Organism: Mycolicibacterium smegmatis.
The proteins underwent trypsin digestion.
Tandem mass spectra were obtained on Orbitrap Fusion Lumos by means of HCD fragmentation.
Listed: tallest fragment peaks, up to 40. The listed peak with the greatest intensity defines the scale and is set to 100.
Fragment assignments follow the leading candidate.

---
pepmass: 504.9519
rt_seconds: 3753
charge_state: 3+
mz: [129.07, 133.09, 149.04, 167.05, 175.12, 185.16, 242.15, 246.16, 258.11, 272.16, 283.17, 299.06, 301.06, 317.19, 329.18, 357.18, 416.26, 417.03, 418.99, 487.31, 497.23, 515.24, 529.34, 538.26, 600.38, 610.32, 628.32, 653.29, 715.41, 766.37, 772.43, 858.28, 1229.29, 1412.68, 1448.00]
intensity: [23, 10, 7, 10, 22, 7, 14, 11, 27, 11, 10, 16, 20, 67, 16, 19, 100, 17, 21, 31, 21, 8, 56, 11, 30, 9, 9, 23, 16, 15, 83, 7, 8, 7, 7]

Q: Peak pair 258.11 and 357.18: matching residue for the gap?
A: That is a gap of 99.07, so it matches valine (V) (residue mass 99.07).

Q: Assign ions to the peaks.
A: 175.12 (y1 +R), 246.16 (y2 +A), 317.19 (y3 +A), 416.26 (y4 +V), 529.34 (y5 +L), 600.38 (y6 +A), 715.41 (y7 +D), 772.43 (y8 +G), 129.07 (b2 +GA), 258.11 (b3 +E), 357.18 (b4 +V), 628.32 (b7 +LSA), 610.32 (b7-H2O), 329.18 (a4), 242.15 (int. ALG), 272.16 (int. LSA)

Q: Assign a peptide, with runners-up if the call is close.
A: GAEVLSALGDALVAAR
Conf.: 99%